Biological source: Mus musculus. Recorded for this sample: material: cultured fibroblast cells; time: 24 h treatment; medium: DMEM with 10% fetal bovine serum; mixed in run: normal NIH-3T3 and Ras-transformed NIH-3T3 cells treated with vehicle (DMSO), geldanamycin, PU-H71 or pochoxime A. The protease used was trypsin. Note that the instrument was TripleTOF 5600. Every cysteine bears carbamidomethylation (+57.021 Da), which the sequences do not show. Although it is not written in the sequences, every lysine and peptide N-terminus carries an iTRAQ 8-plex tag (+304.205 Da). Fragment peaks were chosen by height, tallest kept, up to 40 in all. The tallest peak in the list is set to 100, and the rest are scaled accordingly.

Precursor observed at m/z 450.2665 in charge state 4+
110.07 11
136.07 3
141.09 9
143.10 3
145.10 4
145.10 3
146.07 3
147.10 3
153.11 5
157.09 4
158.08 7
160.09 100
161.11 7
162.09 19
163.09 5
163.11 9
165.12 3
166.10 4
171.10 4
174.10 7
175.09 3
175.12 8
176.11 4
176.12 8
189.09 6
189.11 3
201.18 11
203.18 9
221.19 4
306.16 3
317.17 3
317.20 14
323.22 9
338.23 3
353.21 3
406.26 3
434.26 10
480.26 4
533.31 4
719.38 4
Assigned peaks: y1 175.12; y4 480.26; b1 434.26; a1 406.26; immonium Y 136.07
Match: EVPKQQAAYR
Probability correct: 65%
Precursor neutral mass: 1797.037 Da